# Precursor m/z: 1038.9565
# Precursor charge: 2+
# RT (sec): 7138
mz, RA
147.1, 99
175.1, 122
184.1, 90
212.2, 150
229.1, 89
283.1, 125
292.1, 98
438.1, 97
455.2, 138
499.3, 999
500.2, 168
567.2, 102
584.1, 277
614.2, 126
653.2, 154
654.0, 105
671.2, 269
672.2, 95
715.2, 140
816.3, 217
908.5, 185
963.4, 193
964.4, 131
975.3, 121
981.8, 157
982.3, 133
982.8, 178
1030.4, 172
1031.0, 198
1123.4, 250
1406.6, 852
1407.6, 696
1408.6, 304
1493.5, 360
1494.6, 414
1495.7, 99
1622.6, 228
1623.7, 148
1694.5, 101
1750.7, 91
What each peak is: 175.1 y1 +R | 499.3 y4 +PNI | 614.2 y5 +D | 715.2 y6 +T | 816.3 y7 +T | 963.4 y8 +F | 1123.4 y9 +C(cam) | 1406.6 y11 +PW | 1493.5 y12 +S | 1622.6 y13 +E | 1750.7 y15 +GA | 981.8 y17^2 +PD | 212.2 b2 +NP | 455.2 b5 +DGA | 584.1 b6 +E | 671.2 b7 +S | 438.1 b5-17 | 567.2 b6-17 | 653.2 b7-18 | 184.1 a2 | 500.2 y4 iso1 | 672.2 b7 iso1 | 964.4 y8 iso1 | 1407.6 y11 iso1 | 1494.6 y12 iso1 | 1623.7 y13 iso1
Rank 1: NPDGAESPWC(cam)FTTDPNIR 0.99
Modifications: carbamidomethylation on C10
Precursor mass error: -1.1 ppm
Backbone bonds with an ion: 13 of 17
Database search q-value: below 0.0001

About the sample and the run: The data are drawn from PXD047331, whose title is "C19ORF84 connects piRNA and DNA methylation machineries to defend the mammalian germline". The sample originates from Mus musculus. The sample was digested using trypsin. Fragmentation was carried out by HCD, with Orbitrap Fusion Lumos as the instrument. Fragment tolerance: 0.5 m/z.